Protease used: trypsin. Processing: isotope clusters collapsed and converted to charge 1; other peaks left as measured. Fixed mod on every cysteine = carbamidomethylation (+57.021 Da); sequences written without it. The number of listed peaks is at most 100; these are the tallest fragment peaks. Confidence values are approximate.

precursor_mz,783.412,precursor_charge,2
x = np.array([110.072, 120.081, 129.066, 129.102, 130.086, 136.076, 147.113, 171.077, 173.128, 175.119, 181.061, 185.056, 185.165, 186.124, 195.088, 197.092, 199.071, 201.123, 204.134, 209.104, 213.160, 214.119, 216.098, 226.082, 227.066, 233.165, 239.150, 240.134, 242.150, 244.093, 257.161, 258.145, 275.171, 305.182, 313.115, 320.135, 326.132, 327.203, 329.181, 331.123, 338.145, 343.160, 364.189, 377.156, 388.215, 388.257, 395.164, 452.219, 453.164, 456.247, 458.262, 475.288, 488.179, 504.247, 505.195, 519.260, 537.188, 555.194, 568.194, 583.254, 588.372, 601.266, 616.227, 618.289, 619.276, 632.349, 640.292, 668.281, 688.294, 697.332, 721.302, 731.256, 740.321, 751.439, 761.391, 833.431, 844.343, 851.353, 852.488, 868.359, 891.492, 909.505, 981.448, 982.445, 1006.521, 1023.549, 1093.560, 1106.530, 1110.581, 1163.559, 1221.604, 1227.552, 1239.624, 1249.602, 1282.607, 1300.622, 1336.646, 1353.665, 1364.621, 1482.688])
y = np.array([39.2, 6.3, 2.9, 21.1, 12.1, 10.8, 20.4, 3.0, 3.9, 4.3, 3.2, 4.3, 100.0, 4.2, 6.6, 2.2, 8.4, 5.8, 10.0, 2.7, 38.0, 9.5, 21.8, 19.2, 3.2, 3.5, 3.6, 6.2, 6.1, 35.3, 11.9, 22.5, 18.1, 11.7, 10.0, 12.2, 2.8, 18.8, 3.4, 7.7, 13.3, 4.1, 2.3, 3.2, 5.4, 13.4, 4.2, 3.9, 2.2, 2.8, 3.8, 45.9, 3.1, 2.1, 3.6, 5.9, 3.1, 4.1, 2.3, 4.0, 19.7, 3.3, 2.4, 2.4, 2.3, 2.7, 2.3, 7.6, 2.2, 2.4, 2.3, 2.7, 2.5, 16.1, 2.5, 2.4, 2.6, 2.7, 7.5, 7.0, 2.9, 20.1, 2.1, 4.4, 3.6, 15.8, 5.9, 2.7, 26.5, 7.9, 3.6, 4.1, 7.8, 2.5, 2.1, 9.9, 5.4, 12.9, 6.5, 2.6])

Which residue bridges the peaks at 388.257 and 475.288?
A residue mass of 87.032, that of serine (S), matches the observed gap of 87.031.

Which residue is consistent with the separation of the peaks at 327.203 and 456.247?
Difference 129.044, in line with glutamate (E) (residue mass 129.043).

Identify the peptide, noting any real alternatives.
LVNESNGTYLSLQK
Conf.: secure, 99%
Lower-ranked matches: none found

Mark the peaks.
129.102  y(1)-H2O
130.086  y(1)-NH3
136.076  imm Y
147.113  y(1)
173.128  LS-CO internal
185.165  a(2)
186.124  VN-CO internal
201.123  LS internal
213.160  b(2)
214.119  VN internal
216.098  NE-CO internal
226.082  NE-H2O internal
242.150  LQ internal
244.093  NE internal
257.161  y(2)-H2O
258.145  y(2)-NH3
275.171  y(2)
313.115  NES-H2O internal
327.203  b(3)
329.181  SLQ internal
331.123  NES internal
343.160  VNE internal
364.189  YLS internal
388.257  y(3)
456.247  b(4)
458.262  y(4)-NH3
475.288  y(4)
588.372  y(5)
640.292  b(6)-NH3
751.439  y(6)
852.488  y(7)
891.492  y(8)-H2O
909.505  y(8)
1006.521  y(9)-NH3
1023.549  y(9)
1093.560  y(10)-NH3
1110.581  y(10)
1221.604  y(11)-H2O
1239.624  y(11)
1336.646  y(12)-NH3
1353.665  y(12)